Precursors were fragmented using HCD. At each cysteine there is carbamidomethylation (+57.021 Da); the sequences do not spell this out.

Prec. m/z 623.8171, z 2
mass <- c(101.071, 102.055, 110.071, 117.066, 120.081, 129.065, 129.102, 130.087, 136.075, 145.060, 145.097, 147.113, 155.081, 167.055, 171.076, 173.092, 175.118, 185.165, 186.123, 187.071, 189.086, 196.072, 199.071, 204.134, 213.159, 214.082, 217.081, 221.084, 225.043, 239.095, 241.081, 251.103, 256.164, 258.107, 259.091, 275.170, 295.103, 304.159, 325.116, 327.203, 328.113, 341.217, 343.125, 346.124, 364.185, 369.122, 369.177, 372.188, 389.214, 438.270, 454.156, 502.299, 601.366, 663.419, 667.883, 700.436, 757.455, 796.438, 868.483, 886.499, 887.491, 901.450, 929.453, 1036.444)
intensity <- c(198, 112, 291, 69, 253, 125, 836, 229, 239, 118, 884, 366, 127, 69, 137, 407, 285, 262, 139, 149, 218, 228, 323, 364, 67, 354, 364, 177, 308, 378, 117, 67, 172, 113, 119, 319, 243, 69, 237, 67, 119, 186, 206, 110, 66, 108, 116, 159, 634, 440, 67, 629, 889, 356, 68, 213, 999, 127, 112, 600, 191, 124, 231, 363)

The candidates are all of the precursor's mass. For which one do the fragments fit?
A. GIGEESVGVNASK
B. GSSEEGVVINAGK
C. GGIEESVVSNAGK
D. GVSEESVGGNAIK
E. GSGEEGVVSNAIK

Candidate B: GSSEEGVVINAGK. The number of matched b and y ions is 1 for A, 10 for B, 4 for C, 2 for D and 2 for E.

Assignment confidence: very strong
Fragment ions:
- E immonium, 102.06
- a2, 117.07
- y1-H2O, 129.10
- y1-NH3, 130.09
- b2, 145.06
- y1, 147.11
- y2-H2O, 186.12
- y2, 204.13
- b3-H2O, 214.08
- int GVV, 256.16
- y3, 275.17
- int VIN, 327.20
- int SEE-H2O, 328.11
- b4-H2O, 343.13
- int SEE, 346.12
- y4-NH3, 372.19
- y4, 389.21
- y5, 502.30
- y6, 601.37
- y7, 700.44
- y8, 757.46
- y9-H2O, 868.48
- y9, 886.50